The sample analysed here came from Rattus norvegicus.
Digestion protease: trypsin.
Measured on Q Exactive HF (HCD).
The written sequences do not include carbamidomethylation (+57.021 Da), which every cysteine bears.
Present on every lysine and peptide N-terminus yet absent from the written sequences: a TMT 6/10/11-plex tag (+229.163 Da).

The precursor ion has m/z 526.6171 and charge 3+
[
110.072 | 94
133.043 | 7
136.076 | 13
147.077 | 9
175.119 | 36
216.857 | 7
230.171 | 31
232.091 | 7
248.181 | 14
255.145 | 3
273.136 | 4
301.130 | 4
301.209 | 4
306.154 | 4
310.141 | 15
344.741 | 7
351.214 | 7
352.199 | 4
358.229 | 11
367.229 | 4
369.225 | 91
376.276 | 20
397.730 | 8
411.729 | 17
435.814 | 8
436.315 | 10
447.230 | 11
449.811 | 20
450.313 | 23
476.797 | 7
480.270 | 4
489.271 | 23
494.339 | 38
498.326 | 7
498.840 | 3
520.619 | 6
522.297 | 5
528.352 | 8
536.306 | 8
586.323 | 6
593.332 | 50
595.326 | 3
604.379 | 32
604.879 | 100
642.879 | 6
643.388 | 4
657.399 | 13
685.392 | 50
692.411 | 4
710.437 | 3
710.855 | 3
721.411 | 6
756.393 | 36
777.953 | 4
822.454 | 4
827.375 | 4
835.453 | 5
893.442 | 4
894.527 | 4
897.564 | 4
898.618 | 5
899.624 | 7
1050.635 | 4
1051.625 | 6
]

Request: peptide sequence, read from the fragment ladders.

The 3+ precursor ion, m/z 526.6171, has neutral mass 1576.829 Da.

Reading from the C-terminal end, the y series starts at water plus a proton (19.018):
y1 376.276: +357.258 = K(+229.16)
y2 536.306: +160.030 = C(+57.02)
y3 593.332: +57.026 = G
y4 756.393: +163.061 = Y
Intact peptide (MH+) less the final y ion: 821.44 = an unassigned stretch

The b ladder begins at 1.007 (a proton) and is read from the N-terminus:
b1 358.229: +357.222 = Q with the terminal +229.16
b2 489.271: +131.042 = M
b3 586.323: +97.052 = P
b4 685.392: +99.069 = V
b5 822.454: +137.062 = H

For the matched peptide, QMPVHYGCK, the calculated mass is 1576.826 Da.

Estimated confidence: 0.99
Assigned peaks:
ion	m/z
y_1	376.276
y_2	536.306
y_3	593.332
y_4	756.393
y_5++	447.230
b_1	358.229
b_2	489.271
b_3	586.323
b_4	685.392
b_5	822.454
b_5++	411.729
a_4	657.399
precursor-H2O+++	520.619
imm. H	110.072
imm. C(cam)	133.043
imm. Y	136.076
intact tag	230.171